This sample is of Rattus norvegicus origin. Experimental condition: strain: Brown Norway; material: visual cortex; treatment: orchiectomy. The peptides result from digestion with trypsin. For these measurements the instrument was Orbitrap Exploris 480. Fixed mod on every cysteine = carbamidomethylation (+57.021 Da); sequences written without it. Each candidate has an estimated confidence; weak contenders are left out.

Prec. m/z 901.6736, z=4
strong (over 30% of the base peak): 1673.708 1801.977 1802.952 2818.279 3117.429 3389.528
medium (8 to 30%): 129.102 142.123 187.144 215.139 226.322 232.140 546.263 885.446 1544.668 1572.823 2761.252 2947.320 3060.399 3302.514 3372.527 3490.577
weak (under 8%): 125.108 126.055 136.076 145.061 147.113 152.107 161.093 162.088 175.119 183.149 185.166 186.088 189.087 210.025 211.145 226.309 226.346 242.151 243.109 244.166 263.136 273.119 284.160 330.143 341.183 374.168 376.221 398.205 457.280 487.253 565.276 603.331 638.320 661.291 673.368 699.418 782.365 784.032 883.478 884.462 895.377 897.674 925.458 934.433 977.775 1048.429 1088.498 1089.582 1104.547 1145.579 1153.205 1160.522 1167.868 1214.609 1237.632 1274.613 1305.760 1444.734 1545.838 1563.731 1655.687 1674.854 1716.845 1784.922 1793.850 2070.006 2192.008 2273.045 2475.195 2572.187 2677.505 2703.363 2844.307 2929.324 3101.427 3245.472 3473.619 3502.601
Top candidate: LTSGQGLEGPWERPPPLDEPQRDGNSEDQGEGR
Confidence in the match: 99%
Calculated monoisotopic mass: 3602.6622 Da
Explained intensity: 49%
Bond coverage: 16 of 32
Organism: Rattus norvegicus
Stretches of unproven order: P10-D18, P20-D23, G24-E27, Q29-E31
Matched peaks: 3117.43 (y28) | 3389.53 (y31) | 2818.28 (y25) | 1673.71 (y15) | 2947.32 (y26) | 187.14 (a2) | 546.26 (y5) | 3302.51 (y30) | 215.14 (b2) | 1544.67 (y14) | 3060.40 (y27) | 232.14 (y2) | 2761.25 (y24) | 3372.53 (b31) | 3490.58 (y32) | 284.16 (b3-H2O) | 273.12 (SGQ internal) | 1048.43 (y10) | 3245.47 (y29) | 1655.69 (y15-H2O) | 183.15 (PL-CO internal) | 175.12 (y1) | 189.09 (TS internal) | 145.06 (SG internal) | 186.09 (GQ internal) | 161.09 (TS-CO internal) | 330.14 (SGQG internal) | 211.15 (PL internal) | 2929.32 (y26-H2O) | 341.18 (b4-H2O) | 243.11 (GQG internal) | 487.25 (b5) | 374.17 (TSGQ internal) | 661.29 (y6)